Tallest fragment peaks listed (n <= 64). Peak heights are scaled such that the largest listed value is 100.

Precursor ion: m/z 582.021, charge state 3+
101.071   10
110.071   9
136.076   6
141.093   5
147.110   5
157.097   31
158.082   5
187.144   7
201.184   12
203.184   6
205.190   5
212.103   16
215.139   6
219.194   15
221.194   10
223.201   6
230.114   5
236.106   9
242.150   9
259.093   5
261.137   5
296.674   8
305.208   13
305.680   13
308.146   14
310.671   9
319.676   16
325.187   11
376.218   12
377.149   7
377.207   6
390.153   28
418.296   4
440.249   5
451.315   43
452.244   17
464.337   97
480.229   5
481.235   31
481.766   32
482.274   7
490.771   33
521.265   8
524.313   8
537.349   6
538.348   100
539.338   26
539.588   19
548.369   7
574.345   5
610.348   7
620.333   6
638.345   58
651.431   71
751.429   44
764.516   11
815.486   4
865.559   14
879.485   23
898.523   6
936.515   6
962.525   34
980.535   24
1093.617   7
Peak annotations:
- y(1) +K[iTRAQ8plex], 451.315
- y(2) +S, 538.348
- y(3) +L, 651.431
- y(4) +L, 764.516
- y(5) +T, 865.559
- b(1) +[iTRAQ8plex]-M[Oxidation], 452.244
- b(3) +SV, 638.345
- b(4) +L, 751.429
- b(5) +Q, 879.485
- b(6) +T, 980.535
- b(7) +L, 1093.617
- b(2)-18, 521.265
- b(3)-64, 574.345
- b(3)-18, 620.333
- b(5)-64, 815.486
- b(6)-18, 962.525
- a(3), 610.348
- TL-28 internal, 187.144
- QT-18 internal, 212.103
- TL internal, 215.139
- QT internal, 230.114
- LQ internal, 242.150
- immonium Q, 101.071
Putative peptide: [iTRAQ8plex]-M[Oxidation]SVLQTLLSK[iTRAQ8plex] [0.99]
Modified residues: an iTRAQ 8-plex tag on the N-terminus, oxidation on M1 and an iTRAQ 8-plex tag on K10; Elemental formula: C63[13C]14H138N18[15N]2O22S; Calculated monoisotopic mass: 1743.0426 Da; Intensity explained: 49%; Bonds covered: 8 of 9; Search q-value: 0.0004; From protein: Uncharacterized protein (PHATRDRAFT_45565, B7FY40); Measured neutral mass: 1743.041 Da; Order not fixed by the main ion series: S2-V3

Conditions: Species sampled: Phaeodactylum tricornutum. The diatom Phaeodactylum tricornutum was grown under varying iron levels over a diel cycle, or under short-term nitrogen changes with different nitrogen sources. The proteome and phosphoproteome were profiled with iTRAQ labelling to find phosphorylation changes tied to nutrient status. Digested with trypsin. Spectra from LTQ Orbitrap Velos.